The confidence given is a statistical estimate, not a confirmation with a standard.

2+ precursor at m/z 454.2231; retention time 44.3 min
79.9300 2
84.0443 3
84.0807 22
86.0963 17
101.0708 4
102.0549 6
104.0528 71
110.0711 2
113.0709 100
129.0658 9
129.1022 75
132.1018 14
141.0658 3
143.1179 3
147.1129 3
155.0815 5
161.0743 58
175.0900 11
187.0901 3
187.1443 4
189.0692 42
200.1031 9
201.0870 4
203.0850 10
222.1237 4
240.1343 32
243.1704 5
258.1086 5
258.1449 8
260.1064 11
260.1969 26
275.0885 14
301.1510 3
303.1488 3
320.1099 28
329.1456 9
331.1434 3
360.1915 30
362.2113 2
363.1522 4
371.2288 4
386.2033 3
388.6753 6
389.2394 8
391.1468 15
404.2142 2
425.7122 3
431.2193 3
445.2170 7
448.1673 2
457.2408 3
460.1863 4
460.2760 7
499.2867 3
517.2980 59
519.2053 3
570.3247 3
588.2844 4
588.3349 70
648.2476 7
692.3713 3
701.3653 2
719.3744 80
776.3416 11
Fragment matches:
| m/z | ion |
|---|---|
| 132.1018 | y1 |
| 260.1969 | y2 |
| 389.2394 | y3 |
| 460.2760 | y4 |
| 517.2980 | y5 |
| 588.3349 | y6 |
| 719.3744 | y7 |
| 360.1915 | y7^2 |
| 425.7122 | y8^2 |
| 189.0692 | b2 |
| 320.1099 | b3 |
| 391.1468 | b4 |
| 448.1673 | b5 |
| 519.2053 | b6 |
| 648.2476 | b7 |
| 776.3416 | b8 |
| 388.6753 | b8^2 |
| 243.1704 | y2-NH3 |
| 371.2288 | y3-H2O |
| 499.2867 | y5-H2O |
| 570.3247 | y6-H2O |
| 701.3653 | y7-H2O |
| 161.0743 | a2 |
| 363.1522 | a4 |
| 445.2170 | precursor-H2O^2 |
| 101.0708 | internal AG-CO |
| 129.0658 | internal AG |
| 175.0900 | internal MA-CO |
| 200.1031 | internal AGA |
| 201.0870 | internal AE |
| 203.0850 | internal MA |
| 240.1343 | internal EK-H2O |
| 258.1086 | internal GAE |
| 258.1449 | internal EK |
| 260.1064 | internal MAG |
| 329.1456 | internal AGAE |
| 331.1434 | internal MAGA |
| 386.2033 | internal GAEK |
| 84.0443 | imm(E-H2O) |
| 84.0807 | imm(K-NH3) |
| 86.0963 | imm(L/I) |
| 102.0549 | imm(E) |
| 104.0528 | imm(M) |
First choice: GMMAGAEKL
Estimated probability: 99%
Mods: none; Formula: C37H66N10O12S2; Precursor mass error: +1.5 ppm; Share of listed intensity explained: 75%; Cleavages seen: 8 of 8; From protein: Antiviral innate immune response receptor RIG-I (RIGI, O95786); Residues: 147-155; Protein's organism: Homo sapiens; Observed mass: 906.432 Da; Residues whose order the peaks leave open: none

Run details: Sample from Homo sapiens. Sample conditions: run type: fraction series; strain: SK-N-MC expressing HLA-A*02:01; material: cells; health: Ewing sarcoma; treatment: interferon gamma; dose: 100 IU/mL; time: 24 h; extract: HLA class I peptides (bb7.2 immunoprecipitation); fraction: 6. No protease step here; the peptides were measured undigested. MS/MS on Orbitrap Fusion, fragmentation by HCD.